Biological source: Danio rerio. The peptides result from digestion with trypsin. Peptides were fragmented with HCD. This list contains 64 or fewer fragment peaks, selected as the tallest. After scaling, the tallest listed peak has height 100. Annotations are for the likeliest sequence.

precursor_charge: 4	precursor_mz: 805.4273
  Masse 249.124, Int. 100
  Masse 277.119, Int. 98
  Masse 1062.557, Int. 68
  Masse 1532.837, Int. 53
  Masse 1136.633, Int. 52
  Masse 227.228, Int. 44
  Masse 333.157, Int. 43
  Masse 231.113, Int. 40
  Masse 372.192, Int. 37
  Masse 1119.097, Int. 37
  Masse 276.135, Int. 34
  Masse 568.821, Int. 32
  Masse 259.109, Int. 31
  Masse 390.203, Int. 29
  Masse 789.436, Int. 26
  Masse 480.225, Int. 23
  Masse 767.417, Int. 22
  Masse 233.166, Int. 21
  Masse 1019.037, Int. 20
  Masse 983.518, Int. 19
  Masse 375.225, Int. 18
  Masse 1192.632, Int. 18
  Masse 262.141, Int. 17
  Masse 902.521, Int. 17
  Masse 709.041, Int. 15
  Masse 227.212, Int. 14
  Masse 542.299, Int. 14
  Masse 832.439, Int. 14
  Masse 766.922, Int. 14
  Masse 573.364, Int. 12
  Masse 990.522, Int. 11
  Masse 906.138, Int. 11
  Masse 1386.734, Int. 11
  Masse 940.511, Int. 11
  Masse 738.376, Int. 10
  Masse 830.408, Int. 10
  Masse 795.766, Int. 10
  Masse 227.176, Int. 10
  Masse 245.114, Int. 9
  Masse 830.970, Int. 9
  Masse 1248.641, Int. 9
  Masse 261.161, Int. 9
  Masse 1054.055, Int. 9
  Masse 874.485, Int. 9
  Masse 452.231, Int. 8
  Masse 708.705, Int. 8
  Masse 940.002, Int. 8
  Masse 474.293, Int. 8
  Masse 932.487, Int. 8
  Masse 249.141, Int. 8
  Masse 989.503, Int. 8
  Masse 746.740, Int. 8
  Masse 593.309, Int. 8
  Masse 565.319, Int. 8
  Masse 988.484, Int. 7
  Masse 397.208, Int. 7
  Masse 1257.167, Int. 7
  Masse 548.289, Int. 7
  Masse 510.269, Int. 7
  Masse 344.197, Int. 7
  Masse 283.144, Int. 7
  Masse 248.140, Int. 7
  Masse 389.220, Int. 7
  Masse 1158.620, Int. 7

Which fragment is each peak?
y(2) +DK: 262.141
y(3) +L: 375.225
y(4) +V: 474.293
y(5) +V: 573.364
y(7) +TD: 789.436
y(8) +I: 902.521
y(10) +PH: 1136.633
y(10)(2+): 568.821
y(14): 1532.837
y(14)(2+): 766.922
y(15)(2+) +K: 830.970
y(16)(2+) +S: 874.485
y(17)(2+) +M: 940.002
y(18)(2+) +S: 983.518
y(19)(2+) +A: 1019.037
y(20)(2+) +S: 1062.557
y(20)(3+): 708.705
y(21)(2+) +I: 1119.097
y(22)(2+) +F: 1192.632
y(25)(3+) +GFQ: 906.138
b(2) +EF: 277.119
b(3) +L: 390.203
y(2)-NH3: 245.114
b(2)-H2O: 259.109
b(3)-H2O: 372.192
b(5)-H2O: 542.299
a(2): 249.124
int. LL: 227.176
int. FL-CO: 233.166
int. FQ-CO: 248.140
int. FL: 261.161
int. FQ: 276.135
int. GFQ: 333.157
int. QFI: 389.220
int. PEGL: 397.208
int. GFQF: 480.225
y(20)(3+) iso1: 709.041
y(14)(2+) iso1: 767.417
y(17)(2+) iso1: 940.511

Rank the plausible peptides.
EFLLGFQFISASMSKPEGLPHITDVVLDK
Estimated confidence: confident, 99%

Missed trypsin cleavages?
Missed cleavages: none.

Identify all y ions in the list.
y2, y3, y4, y5, y7, y8, y10, y14, y15, y16, y17, y18, y19, y20, y21, y22 and y25.